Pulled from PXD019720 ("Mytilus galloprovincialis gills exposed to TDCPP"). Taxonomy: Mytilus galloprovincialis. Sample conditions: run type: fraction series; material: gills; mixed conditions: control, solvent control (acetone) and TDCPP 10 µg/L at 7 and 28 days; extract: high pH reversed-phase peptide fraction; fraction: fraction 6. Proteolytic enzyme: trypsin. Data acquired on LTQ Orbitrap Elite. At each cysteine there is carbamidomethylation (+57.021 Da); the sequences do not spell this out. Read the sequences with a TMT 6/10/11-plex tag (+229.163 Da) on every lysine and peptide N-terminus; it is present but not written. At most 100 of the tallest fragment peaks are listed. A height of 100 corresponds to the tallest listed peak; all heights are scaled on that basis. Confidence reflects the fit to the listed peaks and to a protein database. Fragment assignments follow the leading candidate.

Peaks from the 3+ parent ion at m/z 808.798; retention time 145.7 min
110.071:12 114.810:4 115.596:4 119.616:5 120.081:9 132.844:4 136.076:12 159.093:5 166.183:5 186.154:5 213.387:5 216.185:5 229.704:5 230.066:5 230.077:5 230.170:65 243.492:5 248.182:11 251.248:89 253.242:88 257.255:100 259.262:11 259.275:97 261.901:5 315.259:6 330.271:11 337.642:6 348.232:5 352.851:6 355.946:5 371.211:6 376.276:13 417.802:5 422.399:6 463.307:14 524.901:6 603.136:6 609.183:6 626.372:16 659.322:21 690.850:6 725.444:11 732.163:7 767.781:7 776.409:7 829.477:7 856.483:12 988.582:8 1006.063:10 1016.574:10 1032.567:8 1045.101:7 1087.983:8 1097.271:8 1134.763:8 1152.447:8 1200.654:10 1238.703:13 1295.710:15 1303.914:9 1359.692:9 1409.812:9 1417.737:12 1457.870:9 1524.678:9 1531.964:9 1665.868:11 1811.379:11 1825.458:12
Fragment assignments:
y1 376.276
y2 463.307
y3 626.372
y4 725.444
y5 856.483
y9 1238.703
y10 1295.710
b4 659.322
b5 1016.574
a5 988.582
imm. Y 136.076
whole tag 230.170
ID: GEQDKLGPALTMVYSK
Chance of being right: 90%
Modifications: only the fixed ones
Molecular formula: C100[13C]12H185N22[15N]3O31S
Explained intensity: 22%
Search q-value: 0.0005
Observed mass: 2423.372 Da
Order taken from the database: G1-D4, P8-T11